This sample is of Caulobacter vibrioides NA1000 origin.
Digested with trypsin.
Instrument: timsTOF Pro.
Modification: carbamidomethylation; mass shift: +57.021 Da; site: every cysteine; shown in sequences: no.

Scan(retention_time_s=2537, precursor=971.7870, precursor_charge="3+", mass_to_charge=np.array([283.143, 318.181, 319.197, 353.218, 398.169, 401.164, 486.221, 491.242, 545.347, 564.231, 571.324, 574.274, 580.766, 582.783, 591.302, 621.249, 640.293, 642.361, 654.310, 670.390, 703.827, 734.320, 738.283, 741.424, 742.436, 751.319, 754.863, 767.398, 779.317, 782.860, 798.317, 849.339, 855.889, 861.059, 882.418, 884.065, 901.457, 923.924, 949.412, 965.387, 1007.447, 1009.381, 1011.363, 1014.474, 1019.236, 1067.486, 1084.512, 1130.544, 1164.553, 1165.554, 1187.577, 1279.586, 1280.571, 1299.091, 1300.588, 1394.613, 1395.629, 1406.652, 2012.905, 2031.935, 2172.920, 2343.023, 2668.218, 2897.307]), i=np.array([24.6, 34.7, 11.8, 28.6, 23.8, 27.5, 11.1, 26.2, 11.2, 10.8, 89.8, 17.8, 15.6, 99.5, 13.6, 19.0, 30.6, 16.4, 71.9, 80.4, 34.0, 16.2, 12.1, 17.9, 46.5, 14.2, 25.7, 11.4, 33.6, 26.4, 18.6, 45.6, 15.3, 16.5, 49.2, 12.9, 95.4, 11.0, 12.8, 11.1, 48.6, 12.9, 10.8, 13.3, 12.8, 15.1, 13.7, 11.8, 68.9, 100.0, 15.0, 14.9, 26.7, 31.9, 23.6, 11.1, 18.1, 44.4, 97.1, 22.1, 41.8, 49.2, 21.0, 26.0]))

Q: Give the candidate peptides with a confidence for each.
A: FVAPGVVACPMGYGLDDPNADIYGDTAK
Confidence: very strong

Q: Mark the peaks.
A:
* 318.181 = b3
* 319.197 = y3
* 353.218 = internal-PGVV
* 398.169 = internal-DPNA
* 401.164 = internal-GLDD
* 491.242 = y5
* 571.324 = b6
* 574.274 = y11-17(2+)
* 582.783 = y11(2+)
* 640.293 = y12(2+)
* 654.310 = y6
* 670.390 = b7
* 741.424 = b8
* 767.398 = y7
* 782.860 = y15(2+)
* 855.889 = y16-17(2+)
* 882.418 = y8
* 901.457 = b9
* 949.412 = y18-18(2+)
* 1067.486 = y10
* 1164.553 = y11
* 1279.586 = y12
* 1394.613 = y13
* 1406.652 = b14
* 2012.905 = y19
* 2031.935 = b20
* 2172.920 = y20
* 2343.023 = y22

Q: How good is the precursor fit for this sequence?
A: m/z calculated: 971.7860. Resulting error: +1.1 ppm.